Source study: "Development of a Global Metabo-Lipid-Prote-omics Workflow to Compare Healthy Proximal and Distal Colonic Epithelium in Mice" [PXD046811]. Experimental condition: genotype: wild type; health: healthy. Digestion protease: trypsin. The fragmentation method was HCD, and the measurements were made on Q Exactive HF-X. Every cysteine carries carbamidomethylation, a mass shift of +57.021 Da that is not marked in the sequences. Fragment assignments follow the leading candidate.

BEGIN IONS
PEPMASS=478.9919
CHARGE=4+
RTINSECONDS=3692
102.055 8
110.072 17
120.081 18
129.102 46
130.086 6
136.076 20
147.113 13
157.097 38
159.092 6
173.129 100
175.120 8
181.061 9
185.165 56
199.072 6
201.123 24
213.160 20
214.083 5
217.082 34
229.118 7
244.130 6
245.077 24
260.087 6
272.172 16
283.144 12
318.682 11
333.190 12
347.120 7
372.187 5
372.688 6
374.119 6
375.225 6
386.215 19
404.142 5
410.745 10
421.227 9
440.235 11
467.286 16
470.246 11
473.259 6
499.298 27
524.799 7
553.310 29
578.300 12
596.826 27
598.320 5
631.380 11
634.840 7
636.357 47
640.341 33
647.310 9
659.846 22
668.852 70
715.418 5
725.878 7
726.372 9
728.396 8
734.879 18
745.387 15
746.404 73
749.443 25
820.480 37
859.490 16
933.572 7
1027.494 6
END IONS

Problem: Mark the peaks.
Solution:
173.13 → a2
129.10 → y1-H2O
201.12 → b2
734.88 → y12++
110.07 → immonium H
147.11 → y1
333.19 → y2
578.30 → y9++
470.25 → y3
726.37 → y12-NH3++
102.06 → immonium E
634.84 → y10++
725.88 → y12-H2O++
1027.49 → y8
159.09 → immonium W
130.09 → y1-NH3
374.12 → internal-DEE
372.19 → internal-KEN

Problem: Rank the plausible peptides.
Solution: SLDEEAIKENNSIHWK (99%)
Probably co-isolated: VGSSGDIALHLNPR [z=3] - b2 157.10, y1 175.12, b3 244.13, y2 272.17, y3 386.22, y4 499.30, y5 636.36, y6 749.44, y7 820.48